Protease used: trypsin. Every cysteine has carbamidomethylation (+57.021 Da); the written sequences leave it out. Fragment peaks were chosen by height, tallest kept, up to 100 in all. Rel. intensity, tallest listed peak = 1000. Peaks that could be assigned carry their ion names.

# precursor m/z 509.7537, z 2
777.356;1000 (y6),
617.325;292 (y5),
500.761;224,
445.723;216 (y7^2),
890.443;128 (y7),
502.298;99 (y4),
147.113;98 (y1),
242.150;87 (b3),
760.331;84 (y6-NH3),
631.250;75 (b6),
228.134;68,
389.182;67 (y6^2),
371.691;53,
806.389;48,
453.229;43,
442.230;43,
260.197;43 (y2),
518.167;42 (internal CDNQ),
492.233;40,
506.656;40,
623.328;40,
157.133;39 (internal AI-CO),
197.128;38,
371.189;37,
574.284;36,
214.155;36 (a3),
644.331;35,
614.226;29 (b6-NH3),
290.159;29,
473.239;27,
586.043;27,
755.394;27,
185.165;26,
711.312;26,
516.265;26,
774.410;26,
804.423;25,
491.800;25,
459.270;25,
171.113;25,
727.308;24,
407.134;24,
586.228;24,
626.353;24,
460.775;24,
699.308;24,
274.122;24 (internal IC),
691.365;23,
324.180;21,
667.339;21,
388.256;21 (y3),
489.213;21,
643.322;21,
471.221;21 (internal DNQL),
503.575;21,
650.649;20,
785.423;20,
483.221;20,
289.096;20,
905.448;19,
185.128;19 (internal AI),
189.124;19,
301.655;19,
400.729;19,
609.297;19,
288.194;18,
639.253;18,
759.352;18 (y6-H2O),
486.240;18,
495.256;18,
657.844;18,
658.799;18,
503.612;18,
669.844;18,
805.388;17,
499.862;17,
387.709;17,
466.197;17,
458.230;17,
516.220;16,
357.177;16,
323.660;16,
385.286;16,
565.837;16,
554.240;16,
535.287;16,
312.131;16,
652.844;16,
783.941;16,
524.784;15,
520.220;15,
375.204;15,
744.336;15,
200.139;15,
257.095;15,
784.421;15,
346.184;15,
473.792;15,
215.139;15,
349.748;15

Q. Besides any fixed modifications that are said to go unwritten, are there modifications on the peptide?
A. No modifications to list.

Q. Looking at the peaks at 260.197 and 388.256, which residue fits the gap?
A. Spacing 128.059 -> glutamine (Q), residue mass 128.059.

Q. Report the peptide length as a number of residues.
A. Residues: 9.

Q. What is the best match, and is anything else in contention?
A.
* GAICDNQLK [near certain, 99%]

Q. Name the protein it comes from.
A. Uncharacterized protein (TGME49_209500, S8GKG9), residues 1901 to 1909.

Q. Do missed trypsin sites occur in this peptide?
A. None present.

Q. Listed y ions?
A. y1, y2, y3, y4, y5, y6 and y7.